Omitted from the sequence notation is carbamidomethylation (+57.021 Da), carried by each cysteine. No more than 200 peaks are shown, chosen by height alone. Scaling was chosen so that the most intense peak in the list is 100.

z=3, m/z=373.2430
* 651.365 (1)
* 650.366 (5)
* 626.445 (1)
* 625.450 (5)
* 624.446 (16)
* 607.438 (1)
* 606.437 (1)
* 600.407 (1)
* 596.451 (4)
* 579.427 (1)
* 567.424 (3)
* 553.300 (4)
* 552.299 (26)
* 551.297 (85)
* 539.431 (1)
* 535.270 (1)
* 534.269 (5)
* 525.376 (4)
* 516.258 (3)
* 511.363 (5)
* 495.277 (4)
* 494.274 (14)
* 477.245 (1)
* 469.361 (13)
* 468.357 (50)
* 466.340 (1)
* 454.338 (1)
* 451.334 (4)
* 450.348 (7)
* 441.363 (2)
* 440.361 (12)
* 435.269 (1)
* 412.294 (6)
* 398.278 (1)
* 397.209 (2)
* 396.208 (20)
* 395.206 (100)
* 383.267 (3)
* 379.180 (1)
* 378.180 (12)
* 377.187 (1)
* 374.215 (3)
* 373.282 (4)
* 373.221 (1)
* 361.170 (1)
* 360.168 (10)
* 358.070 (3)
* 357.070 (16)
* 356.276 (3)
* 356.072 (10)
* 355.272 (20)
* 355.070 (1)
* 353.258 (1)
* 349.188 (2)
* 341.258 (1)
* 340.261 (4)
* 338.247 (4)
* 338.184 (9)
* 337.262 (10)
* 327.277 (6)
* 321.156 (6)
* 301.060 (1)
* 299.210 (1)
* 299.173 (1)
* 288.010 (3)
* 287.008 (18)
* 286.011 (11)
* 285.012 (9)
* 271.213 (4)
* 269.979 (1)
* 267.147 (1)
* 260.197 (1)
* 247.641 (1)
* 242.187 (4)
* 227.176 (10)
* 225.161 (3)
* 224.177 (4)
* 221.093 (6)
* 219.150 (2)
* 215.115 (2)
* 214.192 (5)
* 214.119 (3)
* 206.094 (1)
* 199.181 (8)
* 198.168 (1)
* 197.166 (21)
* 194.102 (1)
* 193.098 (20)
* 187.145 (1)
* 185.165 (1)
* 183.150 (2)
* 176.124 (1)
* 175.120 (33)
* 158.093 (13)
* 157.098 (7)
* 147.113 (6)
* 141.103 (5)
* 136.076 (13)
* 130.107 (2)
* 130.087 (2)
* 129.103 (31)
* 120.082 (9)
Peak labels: 175.120 (y1) | 338.184 (y2) | 395.206 (y3) | 494.274 (y4) | 247.641 (y4(2+)) | 551.297 (y5) | 650.366 (y6) | 242.187 (b2) | 355.272 (b3) | 468.357 (b4) | 567.424 (b5) | 624.446 (b6) | 158.093 (y1-NH3) | 321.156 (y2-NH3) | 378.180 (y3-NH3) | 477.245 (y4-NH3) | 534.269 (y5-NH3) | 224.177 (b2-H2O) | 225.161 (b2-NH3) | 337.262 (b3-H2O) | 338.247 (b3-NH3) | 450.348 (b4-H2O) | 451.334 (b4-NH3) | 606.437 (b6-H2O) | 353.258 (b7-H2O(2+)) | 214.192 (a2) | 327.277 (a3) | 440.361 (a4) | 539.431 (a5) | 596.451 (a6) | 129.103 (VG-CO internal) | 157.098 (VG internal) | 193.098 (GY-CO internal) | 199.181 (LI-CO internal) | 214.119 (GVG internal) | 221.093 (GY internal) | 227.176 (LI internal) | 340.261 (LIL internal) | 377.187 (GVGY internal) | 383.267 (ILVG internal) | 136.076 (imm(Y)) | 130.107 (VG-CO internal+i) | 176.124 (y1+i) | 194.102 (GY-CO internal+i) | 356.276 (b3+i) | 379.180 (y3-NH3+i) | 396.208 (y3+i) | 397.209 (y3+2i) | 441.363 (a4+i) | 469.361 (b4+i) | 495.277 (y4+i) | 535.270 (y5-NH3+i) | 552.299 (y5+i) | 553.300 (y5+2i) | 607.438 (b6-H2O+i) | 625.450 (b6+i) | 651.365 (y6+i)
Best candidate: KLILVGVGYR (0.99)
Chemical formula: C53H92N14O12
Intensity explained: 78%
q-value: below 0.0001
Precursor neutral mass: 1116.707 Da
Order taken from the database: K1-L2

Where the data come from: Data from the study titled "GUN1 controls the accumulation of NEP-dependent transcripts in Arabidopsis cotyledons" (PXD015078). In terms of species, the sample is from Arabidopsis thaliana. Experimental condition: strain: Col-0; genotype: wild type; material: seedlings (cotyledons); treatment: none (no lincomycin); time: 6 days after sowing; extract: soluble protein fraction. The protease used was trypsin. The data come from Q Exactive.